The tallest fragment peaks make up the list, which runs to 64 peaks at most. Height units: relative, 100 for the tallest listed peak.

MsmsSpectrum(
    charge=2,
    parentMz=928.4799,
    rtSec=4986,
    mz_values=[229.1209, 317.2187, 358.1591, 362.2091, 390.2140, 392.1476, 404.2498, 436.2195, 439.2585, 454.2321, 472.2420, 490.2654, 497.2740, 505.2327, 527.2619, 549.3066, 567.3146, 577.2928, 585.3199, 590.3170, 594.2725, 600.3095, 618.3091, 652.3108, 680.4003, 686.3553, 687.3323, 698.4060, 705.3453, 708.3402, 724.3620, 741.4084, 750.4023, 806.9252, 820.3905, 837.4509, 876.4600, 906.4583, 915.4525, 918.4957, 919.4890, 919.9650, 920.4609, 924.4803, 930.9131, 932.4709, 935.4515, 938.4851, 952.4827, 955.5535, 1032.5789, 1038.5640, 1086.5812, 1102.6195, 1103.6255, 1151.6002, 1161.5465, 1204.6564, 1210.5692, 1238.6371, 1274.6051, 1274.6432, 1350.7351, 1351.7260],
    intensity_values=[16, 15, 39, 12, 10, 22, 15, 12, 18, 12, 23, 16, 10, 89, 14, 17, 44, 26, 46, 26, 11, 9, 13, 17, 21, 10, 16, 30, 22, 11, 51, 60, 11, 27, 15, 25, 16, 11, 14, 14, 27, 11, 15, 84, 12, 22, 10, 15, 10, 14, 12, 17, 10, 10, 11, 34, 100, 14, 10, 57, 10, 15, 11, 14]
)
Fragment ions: y3 = 362.2091 | y4 = 490.2654 | y5 = 577.2928 | y6 = 724.3620 | y7 = 837.4509 | y8 = 924.4803 | y10 = 1151.6002 | y11 = 1238.6371 | y12 = 1351.7260 | b2 = 229.1209 | b3 = 358.1591 | b4 = 505.2327 | b5 = 618.3091 | b6 = 705.3453 | b8 = 932.4709 | y4-H2O = 472.2420 | y8-H2O = 906.4583 | y8-NH3++ = 454.2321 | b5-H2O = 600.3095 | b6-H2O = 687.3323 | b8-NH3 = 915.4525 | a5 = 590.3170 | parent-NH3++ = 919.9650 | int DEF = 392.1476 | parent-NH3++ isotope = 920.4609
Best match: LDEFISNLSIFSQTNK
Confidence: firm
Calculated mass: 1854.9363 Da; Precursor error: +4.8 ppm; Share of listed intensity explained: 47%; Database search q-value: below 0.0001; Residues whose order the peaks leave open: L1-D2, N7-L8, T14-K16

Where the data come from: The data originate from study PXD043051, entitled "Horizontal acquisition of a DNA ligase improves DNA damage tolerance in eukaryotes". Sample organism: Adineta vaga. Conditions of this sample: material: whole animal soluble protein extract. The peptides result from digestion with trypsin. The mass spectrometer was timsTOF Pro.